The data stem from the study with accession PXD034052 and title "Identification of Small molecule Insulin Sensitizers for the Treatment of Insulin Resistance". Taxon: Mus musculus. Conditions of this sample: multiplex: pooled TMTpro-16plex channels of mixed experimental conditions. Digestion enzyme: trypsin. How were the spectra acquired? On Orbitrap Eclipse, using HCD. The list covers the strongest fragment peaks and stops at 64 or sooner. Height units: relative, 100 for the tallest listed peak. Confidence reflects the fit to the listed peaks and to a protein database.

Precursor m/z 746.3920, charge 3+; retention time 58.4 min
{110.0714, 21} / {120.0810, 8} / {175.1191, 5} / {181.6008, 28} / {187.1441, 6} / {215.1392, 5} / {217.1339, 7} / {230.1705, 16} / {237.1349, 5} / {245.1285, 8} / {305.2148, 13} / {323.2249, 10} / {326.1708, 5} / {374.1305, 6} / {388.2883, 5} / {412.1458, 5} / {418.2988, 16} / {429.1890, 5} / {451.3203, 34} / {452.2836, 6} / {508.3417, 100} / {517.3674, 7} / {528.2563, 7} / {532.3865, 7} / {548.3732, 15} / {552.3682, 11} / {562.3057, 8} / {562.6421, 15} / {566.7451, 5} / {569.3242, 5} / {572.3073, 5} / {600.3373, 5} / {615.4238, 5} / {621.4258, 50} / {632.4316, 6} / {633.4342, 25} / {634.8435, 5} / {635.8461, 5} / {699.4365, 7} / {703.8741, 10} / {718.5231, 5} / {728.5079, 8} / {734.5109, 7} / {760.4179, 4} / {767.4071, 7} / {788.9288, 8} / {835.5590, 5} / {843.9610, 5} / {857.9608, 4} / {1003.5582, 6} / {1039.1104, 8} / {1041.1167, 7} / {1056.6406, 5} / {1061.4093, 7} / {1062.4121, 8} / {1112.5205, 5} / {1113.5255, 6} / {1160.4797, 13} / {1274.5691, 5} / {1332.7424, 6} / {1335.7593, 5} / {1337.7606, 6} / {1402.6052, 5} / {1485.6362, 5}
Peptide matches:
1. GSNDMQYQHVIETLIGK[TMTpro] | confident
Modified residues: a TMTpro tag on K17 | Precursor error: +2.6 ppm | Share of listed intensity explained: 43% | Backbone bonds with an ion: 8 of 16 | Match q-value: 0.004 | Observed mass: 2236.154 Da | Residues whose order the peaks leave open: G1-D4, M5-H9, I11-E12
Peak assignments: 451.3203 y1; 508.3417 y2; 621.4258 y3; 734.5109 y4; 835.5590 y5; 374.1305 b4; 1061.4093 b9; 1160.4797 b10; 1402.6052 b12; 1485.6362 b13-H2O; 429.1890 internal YQH; 528.2563 internal YQHV; 110.0714 imm(H); 305.2148 tag ion; 1062.4121 b9 isotope